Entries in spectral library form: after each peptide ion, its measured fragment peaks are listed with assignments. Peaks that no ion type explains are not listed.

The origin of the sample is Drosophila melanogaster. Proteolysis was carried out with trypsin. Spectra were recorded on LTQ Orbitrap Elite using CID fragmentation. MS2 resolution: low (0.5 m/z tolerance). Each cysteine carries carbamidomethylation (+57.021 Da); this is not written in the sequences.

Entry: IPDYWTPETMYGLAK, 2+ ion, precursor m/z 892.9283
388.41;0.026 <y4>
461.47;0.087 <a4>
489.31;0.055 <b4>
534.33;0.069 <y5-NH3>
535.40;0.032 <y5-NH3 iso1>
665.40;0.032 <y6-NH3>
675.45;0.080 <b5>
676.49;0.040 <b5 iso1>
682.52;0.034 <y6>
758.54;0.106 <b6-H2O>
776.56;0.072 <b6>
783.62;0.062 <y7>
827.74;0.101 <y14-H2O(2+)>
836.76;0.163 <y14(2+)>
1009.59;1.000 <y9>
1010.66;0.543 <y9 iso1>
1085.51;0.029 <b9-H2O>
1110.70;0.473 <y10>
1111.71;0.382 <y10 iso1>
1296.73;0.190 <y11>
1454.82;0.023 <b12>
1455.84;0.024 <b12 iso1>
1459.77;0.094 <y12>
1460.76;0.043 <y12 iso1>
1574.81;0.054 <y13>
How sure: almost certain, 99%

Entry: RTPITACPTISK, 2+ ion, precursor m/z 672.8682
234.19;0.164 <y2>
347.33;0.071 <y3>
440.46;0.110 <a4 or b8-H2O(2+)>
468.51;0.095 <b4>
527.43;0.124 <y5-H2O>
545.29;0.301 <y5>
551.30;0.133 <b5-H2O>
612.49;0.151 <a6>
640.43;0.388 <b6>
687.44;0.086 <y6-H2O>
776.53;0.074 <y7>
800.56;1.000 <b7>
801.56;0.219 <b7 iso1>
877.58;0.076 <y8>
998.60;0.242 <b9>
1111.73;0.324 <b10>
1112.74;0.182 <b10 iso1>
1188.69;0.151 <y11>
1198.74;0.229 <b11>
1199.72;0.077 <b11 iso1>
How sure: almost certain, 99%

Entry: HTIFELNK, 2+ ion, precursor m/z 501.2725
221.20;0.053 <b2-H2O>
239.27;0.375 <b2>
244.29;0.106 <y2-NH3>
261.32;0.302 <y2>
334.37;0.092 <b3-H2O>
357.43;0.049 <y3-NH3>
374.41;0.384 <y3>
375.40;0.047 <y3 iso1>
610.43;0.792 <b5-H2O>
611.44;0.193 <b5-H2O iso1>
628.56;0.288 <b5>
629.58;0.062 <b5 iso1>
650.48;0.514 <y5>
713.58;0.058 <a6>
723.57;0.681 <b6-H2O>
724.58;0.201 <b6-H2O iso1>
763.59;1.000 <y6>
764.63;0.382 <y6 iso1>
855.56;0.231 <b7>
864.73;0.742 <y7>
865.79;0.337 <y7 iso1>
How sure: almost certain, 99%